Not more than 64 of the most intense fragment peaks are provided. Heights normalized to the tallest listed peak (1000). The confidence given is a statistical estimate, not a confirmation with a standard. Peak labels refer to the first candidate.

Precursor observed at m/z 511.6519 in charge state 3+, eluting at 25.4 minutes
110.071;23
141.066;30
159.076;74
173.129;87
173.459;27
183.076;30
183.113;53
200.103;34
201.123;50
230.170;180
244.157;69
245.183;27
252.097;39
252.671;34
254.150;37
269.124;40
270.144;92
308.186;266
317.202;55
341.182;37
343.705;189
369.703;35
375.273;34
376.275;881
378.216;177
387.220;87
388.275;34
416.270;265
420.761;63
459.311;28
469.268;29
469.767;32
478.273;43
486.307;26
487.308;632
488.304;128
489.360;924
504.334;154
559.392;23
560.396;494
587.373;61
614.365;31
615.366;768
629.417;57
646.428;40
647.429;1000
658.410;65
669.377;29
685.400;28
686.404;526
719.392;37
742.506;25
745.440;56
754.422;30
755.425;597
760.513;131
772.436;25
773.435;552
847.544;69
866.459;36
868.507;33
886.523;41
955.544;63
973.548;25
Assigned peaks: 376.28 is y1 | 489.36 is y2 | 245.18 is y2^2+ | 560.40 is y3 | 647.43 is y4 | 760.51 is y5 | 847.54 is y6 | 317.20 is b1 | 416.27 is b2 | 487.31 is b3 | 615.37 is b4 | 686.40 is b5 | 773.44 is b6 | 886.52 is b7 | 973.55 is b8 | 629.42 is y4-H2O | 742.51 is y5-H2O | 669.38 is b5-NH3 | 755.43 is b6-H2O | 868.51 is b7-H2O | 955.54 is b8-H2O | 388.28 is a2 | 459.31 is a3 | 587.37 is a4 | 658.41 is a5 | 745.44 is a6 | 141.07 is internal AS-H2O | 159.08 is internal AS | 173.13 is internal SL-CO | 183.11 is internal SL-H2O | 200.10 is internal AQ | 201.12 is internal SL | 230.17 is cleaved tag
Candidate: (+229.16)-SVAQASLSALK(+229.16) (confident)
Mods: a TMT 6/10/11-plex tag on the N-terminus and a TMT 6/10/11-plex tag on K11
Formula: C62[13C]8H123N15[15N]2O20
Monoisotopic mass: 1531.9339 Da
Precursor mass error: -0.0 ppm
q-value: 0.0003

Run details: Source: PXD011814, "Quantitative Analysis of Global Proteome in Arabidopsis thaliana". The origin of the sample is Arabidopsis thaliana. Experimental condition: material: seedling. Digestion protease: trypsin. MS instrument: Q Exactive | fragmentation: HCD.